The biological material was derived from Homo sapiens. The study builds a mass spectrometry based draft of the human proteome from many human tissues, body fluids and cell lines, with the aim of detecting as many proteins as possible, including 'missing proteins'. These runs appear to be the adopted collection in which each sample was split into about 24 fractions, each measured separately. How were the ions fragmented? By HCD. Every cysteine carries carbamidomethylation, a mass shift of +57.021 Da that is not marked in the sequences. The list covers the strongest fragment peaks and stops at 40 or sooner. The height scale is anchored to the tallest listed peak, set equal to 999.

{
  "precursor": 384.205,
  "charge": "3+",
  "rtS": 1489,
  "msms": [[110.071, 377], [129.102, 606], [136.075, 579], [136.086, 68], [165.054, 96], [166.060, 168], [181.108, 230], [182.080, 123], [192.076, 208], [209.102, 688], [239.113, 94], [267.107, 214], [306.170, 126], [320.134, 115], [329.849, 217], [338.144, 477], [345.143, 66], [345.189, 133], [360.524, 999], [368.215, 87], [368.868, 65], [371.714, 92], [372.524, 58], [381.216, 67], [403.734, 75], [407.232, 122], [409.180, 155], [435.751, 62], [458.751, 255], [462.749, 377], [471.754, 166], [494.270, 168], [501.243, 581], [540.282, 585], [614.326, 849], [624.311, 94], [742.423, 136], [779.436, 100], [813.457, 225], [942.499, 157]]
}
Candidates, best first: {"AHEAKIRYY": 0.99}
Modified residues: none | Calculated monoisotopic mass: 1149.5931 Da | Matched intensity: 74% | Bond coverage: 8 of 8 | Protein: Complement C3 (C3, P01024) | Protein positions: 482-490 | Species: Homo sapiens | Residues the ladder does not order: none
Annotated peaks: 110.071 imm. H; 136.075 imm. Y; 181.108 a2; 182.080 y1; 209.102 b2; 239.113 internal HE-CO; 267.107 internal HE; 320.134 b3-H2O; 338.144 b3; 345.143 y2; 360.524 y8³⁺; 371.714 y5²⁺; 403.734 b7²⁺; 407.232 y6²⁺; 409.180 b4; 462.749 y7-H2O²⁺; 471.754 y7²⁺; 501.243 y3; 540.282 y8²⁺; 614.326 y4; 742.423 y5; 813.457 y6; 942.499 y7